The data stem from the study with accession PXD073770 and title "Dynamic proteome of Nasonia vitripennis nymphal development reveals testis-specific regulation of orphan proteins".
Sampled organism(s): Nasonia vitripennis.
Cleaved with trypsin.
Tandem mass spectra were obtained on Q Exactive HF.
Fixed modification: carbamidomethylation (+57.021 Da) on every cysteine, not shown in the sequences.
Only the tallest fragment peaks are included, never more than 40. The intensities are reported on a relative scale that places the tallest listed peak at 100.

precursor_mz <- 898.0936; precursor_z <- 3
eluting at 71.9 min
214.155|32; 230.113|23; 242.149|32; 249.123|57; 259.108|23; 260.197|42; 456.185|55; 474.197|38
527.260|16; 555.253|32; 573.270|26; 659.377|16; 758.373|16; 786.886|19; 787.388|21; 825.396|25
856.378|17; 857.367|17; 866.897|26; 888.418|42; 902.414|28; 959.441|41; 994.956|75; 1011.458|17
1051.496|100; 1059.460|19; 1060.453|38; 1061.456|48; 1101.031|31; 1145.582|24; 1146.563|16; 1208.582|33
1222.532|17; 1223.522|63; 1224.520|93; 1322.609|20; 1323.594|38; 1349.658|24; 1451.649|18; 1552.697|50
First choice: EFGGTVLANACGPCIGQWDRQDIK
P(correct): 99%
Modified residues: only the fixed ones
Molecular formula: C115H178N34O37S2
Monoisotopic mass: 2691.2534 Da
Error: +2.1 ppm
Share of listed intensity explained: 45%
Protein's organism: Nasonia vitripennis
Neutral mass: 2691.259 Da
Order not shown by the fragments: E1-F2, G3-T5, P13-I15, G16-D19, R20-D22, I23-K24
Assigned peaks: y2+ at 260.197, y5+ at 659.377, y9+ at 1145.582, y12++ at 758.373, y13++ at 786.886, y14++ at 866.897, y15++ at 902.414, y16++ at 959.441, y17++ at 994.956, y18++ at 1051.496, y19++ at 1101.031, y22++ at 1208.582, b2-H2O+ at 259.108, b5-H2O+ at 474.197, b6-H2O+ at 573.270, a2+ at 249.123, y13++ isotope at 787.388